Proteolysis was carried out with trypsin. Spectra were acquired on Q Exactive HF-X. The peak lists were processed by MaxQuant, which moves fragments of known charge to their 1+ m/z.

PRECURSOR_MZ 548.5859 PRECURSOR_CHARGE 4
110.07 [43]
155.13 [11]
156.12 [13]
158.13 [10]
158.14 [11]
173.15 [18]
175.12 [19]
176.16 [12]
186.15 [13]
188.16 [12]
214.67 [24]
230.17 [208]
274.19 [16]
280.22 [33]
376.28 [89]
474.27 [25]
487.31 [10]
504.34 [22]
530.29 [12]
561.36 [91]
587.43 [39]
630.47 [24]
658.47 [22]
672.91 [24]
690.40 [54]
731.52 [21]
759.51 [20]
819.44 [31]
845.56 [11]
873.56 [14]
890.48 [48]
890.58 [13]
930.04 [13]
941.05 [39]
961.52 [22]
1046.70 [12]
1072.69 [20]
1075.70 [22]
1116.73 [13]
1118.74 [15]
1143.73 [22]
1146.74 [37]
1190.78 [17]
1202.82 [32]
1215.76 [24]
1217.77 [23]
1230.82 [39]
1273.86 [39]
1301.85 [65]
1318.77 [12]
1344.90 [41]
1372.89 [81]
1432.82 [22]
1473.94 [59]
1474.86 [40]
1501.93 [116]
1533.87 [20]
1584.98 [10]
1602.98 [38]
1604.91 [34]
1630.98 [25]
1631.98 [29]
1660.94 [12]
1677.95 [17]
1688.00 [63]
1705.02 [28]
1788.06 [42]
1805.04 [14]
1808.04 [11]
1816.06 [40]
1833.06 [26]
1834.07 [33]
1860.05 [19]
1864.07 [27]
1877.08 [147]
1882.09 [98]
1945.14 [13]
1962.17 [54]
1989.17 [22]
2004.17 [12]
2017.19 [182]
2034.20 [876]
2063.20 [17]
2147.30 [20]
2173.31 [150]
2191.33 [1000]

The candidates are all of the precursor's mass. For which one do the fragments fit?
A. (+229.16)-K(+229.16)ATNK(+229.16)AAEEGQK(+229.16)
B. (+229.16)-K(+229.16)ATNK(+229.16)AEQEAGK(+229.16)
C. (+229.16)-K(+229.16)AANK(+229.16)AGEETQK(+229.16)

(+229.16)-K(+229.16)ATNK(+229.16)AAEEGQK(+229.16), candidate A.

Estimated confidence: almost certain, 99%
Matched peaks: {"y1 +K(+229.16)": 376.28, "y2 +Q": 504.34, "y3 +G": 561.36, "y4 +E": 690.40, "y5 +E": 819.44, "y6 +A": 890.48, "y7 +A": 961.52, "y8 +K(+229.16)": 1318.77, "y9 +N": 1432.82, "y10 +T": 1533.87, "y11 +A": 1604.91, "b1 +(+229.16)-K(+229.16)": 587.43, "b2 +A": 658.47, "b3 +T": 759.51, "b4 +N": 873.56, "b5 +K(+229.16)": 1230.82, "b6 +A": 1301.85, "b7 +A": 1372.89, "b8 +E": 1501.93, "b9 +E": 1630.98, "b10 +G": 1688.00, "b11 +Q": 1816.06, "y2-NH3": 487.31, "a2": 630.47, "a3": 731.52, "a4": 845.56, "a5": 1202.82, "a6": 1273.86, "a7": 1344.90, "a8": 1473.94, "a9": 1602.98, "a11": 1788.06, "p": 2191.33, "whole tag": 230.17, "b9 M+1": 1631.98}